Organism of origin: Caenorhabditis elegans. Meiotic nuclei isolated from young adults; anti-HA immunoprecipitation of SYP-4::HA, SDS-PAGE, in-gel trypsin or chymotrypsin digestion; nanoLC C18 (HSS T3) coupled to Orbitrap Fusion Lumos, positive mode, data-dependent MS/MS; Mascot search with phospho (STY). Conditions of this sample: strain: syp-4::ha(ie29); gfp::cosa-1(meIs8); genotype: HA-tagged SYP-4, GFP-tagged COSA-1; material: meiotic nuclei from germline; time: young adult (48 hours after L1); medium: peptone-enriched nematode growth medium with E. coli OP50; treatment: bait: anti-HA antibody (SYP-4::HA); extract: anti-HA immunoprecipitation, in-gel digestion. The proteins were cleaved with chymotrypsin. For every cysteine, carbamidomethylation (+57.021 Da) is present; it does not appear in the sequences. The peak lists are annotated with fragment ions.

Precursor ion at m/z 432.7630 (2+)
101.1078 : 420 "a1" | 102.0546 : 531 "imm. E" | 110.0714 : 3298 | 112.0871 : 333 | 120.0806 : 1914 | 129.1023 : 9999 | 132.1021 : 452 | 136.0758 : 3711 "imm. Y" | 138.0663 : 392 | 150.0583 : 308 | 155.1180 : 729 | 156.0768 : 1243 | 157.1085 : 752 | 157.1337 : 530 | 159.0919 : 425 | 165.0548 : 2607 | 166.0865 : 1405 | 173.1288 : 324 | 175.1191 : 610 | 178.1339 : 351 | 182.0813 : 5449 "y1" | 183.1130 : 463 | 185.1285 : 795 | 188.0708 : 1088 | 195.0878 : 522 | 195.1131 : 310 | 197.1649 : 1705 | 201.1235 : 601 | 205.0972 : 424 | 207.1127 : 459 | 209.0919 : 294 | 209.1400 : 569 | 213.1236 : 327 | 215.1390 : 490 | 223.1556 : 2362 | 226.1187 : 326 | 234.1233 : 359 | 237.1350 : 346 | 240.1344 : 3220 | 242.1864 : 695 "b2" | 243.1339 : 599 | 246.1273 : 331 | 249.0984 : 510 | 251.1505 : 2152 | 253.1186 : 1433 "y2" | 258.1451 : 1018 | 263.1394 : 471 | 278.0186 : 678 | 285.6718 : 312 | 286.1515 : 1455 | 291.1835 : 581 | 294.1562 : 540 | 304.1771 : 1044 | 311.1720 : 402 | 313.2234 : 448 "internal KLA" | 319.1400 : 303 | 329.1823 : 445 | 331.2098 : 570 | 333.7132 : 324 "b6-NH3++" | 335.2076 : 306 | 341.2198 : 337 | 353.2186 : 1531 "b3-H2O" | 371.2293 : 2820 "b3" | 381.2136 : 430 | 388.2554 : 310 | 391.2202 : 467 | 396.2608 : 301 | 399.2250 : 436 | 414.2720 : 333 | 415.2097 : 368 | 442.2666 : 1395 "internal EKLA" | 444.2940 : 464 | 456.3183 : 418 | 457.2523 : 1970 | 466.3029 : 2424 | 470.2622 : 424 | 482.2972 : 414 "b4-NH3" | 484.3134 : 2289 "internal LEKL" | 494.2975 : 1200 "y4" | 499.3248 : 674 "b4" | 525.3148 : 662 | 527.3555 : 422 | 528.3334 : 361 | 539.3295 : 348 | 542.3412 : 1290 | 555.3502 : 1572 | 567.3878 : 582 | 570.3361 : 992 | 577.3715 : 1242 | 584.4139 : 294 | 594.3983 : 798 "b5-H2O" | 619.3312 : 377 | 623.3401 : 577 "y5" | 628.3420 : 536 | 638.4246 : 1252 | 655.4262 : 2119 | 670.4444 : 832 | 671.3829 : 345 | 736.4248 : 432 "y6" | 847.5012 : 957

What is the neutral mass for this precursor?
Take the m/z, subtract 1.00728, multiply what remains by 2, and you get 863.511 Da.

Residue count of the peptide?
It has 7 residues.

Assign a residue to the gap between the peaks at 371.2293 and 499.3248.
The residue mass of lysine (K) is 128.0950, which matches the gap of 128.0955.

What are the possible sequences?
KLEKLAY 95%

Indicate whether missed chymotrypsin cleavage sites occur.
Cleavage did not occur after L2 and L5; the total is 2.

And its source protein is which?
Probable NADH dehydrogenase [ubiquinone] iron-sulfur protein 2, mitochondrial (gas-1, Q93873), residues 72 to 78 (shared; other genes: 1).